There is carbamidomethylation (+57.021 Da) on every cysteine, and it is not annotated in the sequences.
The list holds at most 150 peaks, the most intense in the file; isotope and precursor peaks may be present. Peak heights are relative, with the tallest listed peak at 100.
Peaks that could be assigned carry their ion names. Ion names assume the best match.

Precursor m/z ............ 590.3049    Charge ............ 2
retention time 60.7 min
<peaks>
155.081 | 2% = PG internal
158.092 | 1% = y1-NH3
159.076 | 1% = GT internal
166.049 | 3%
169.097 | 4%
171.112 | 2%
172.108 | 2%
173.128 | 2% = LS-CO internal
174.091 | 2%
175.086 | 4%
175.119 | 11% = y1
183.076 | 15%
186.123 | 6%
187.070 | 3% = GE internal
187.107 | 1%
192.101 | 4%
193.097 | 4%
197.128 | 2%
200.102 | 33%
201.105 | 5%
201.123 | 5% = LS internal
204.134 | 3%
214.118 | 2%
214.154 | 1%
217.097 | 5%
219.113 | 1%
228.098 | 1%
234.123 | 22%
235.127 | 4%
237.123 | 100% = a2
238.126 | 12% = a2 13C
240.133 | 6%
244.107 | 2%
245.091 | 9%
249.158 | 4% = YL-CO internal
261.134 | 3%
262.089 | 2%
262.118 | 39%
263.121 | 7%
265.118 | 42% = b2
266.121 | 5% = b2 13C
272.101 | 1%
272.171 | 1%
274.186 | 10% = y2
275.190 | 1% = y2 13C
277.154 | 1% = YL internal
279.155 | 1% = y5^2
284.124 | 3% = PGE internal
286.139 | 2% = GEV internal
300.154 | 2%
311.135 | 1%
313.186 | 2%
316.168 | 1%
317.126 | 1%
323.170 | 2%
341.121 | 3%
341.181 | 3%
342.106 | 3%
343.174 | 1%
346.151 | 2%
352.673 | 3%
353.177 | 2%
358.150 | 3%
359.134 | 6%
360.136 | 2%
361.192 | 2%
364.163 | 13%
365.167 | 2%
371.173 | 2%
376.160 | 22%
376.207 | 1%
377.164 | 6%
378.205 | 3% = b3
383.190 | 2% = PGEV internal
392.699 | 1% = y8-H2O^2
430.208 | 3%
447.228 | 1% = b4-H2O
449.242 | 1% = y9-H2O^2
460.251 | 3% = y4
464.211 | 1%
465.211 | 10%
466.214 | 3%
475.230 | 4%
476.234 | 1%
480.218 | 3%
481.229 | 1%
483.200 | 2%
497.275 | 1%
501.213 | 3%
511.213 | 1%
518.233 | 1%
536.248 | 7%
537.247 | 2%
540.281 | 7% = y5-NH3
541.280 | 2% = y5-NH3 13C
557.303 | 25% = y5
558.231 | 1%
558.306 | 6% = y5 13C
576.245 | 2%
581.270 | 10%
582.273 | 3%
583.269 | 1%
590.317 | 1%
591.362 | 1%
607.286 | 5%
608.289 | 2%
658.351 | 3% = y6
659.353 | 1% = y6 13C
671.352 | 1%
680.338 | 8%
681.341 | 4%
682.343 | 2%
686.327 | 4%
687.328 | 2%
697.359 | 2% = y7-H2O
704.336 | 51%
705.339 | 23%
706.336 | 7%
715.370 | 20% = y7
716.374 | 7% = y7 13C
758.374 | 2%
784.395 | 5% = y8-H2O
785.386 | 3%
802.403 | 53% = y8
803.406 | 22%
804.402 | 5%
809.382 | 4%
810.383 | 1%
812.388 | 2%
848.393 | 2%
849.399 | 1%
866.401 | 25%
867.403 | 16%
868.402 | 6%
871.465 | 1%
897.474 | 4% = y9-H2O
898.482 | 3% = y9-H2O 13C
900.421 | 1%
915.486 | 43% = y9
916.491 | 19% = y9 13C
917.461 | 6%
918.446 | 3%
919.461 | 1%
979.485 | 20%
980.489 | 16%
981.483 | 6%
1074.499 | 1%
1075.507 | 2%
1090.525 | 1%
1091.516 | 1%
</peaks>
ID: TYLSGTPGEVR, 99%
Formula: C51H82N14O18
Theoretical neutral mass: 1178.5932 Da
Error: +1.8 ppm
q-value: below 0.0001
Species: Ruegeria pomeroyi
Probably co-isolated: NFNVPAATCGK/2 at m/z 589.78, with 204.134 = y2 | 262.118 = b2 | 364.163 = y3 | 376.160 = b3 | 465.211 = y4 | 475.230 = b4 | 536.248 = y5 | 607.286 = y6 | 704.336 = y7 | 803.406 = y8

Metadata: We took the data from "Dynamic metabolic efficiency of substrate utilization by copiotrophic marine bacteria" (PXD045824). Organisms in this study: Alteromonas macleodii and Ruegeria pomeroyi DSS-3. Experimental condition: strain: DSS-3; material: cells; medium: acetate. The enzyme used for digestion was trypsin. Mass spectrometer used: Orbitrap Fusion.